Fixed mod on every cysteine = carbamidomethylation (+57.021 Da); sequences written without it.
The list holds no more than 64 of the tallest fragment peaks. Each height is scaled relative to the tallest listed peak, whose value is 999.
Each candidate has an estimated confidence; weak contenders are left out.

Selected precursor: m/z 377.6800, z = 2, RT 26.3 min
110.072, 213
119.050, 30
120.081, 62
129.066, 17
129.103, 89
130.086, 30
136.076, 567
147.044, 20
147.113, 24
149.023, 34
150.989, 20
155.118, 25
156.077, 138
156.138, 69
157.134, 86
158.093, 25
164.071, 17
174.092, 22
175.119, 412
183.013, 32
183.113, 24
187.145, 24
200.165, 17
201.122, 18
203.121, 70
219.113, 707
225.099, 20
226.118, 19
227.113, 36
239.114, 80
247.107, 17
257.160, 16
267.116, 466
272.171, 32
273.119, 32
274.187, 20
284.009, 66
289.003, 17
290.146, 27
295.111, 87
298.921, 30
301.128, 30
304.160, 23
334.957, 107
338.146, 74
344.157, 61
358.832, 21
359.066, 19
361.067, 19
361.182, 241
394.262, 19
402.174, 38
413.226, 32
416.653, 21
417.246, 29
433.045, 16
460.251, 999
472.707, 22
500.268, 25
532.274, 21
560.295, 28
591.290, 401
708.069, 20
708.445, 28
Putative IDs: {"YMVADR": 0.99}
Modifications: none
Chemical formula: C32H51N9O10S
Theoretical neutral mass: 753.3480 Da
Mass error: -3.3 ppm
Explained intensity: 55%
Bonds covered: 5 of 5
Source protein: Serine/threonine-protein phosphatase 2A 65 kDa regulatory subunit A beta isoform (PPP2R1B, P30154)
Location: 273-278
Taxon: Homo sapiens
Ions assigned:
- immonium Y, 136.076
- y(1)-NH3, 158.093
- y(1), 175.119
- a(2), 267.116
- y(2)-NH3, 273.119
- y(2), 290.146
- b(2), 295.111
- y(3)-NH3, 344.157
- y(3), 361.182
- y(4), 460.251
- y(5), 591.290

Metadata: The sample was prepared from Homo sapiens. Digestion enzyme: trypsin. Fragment ions were generated by HCD.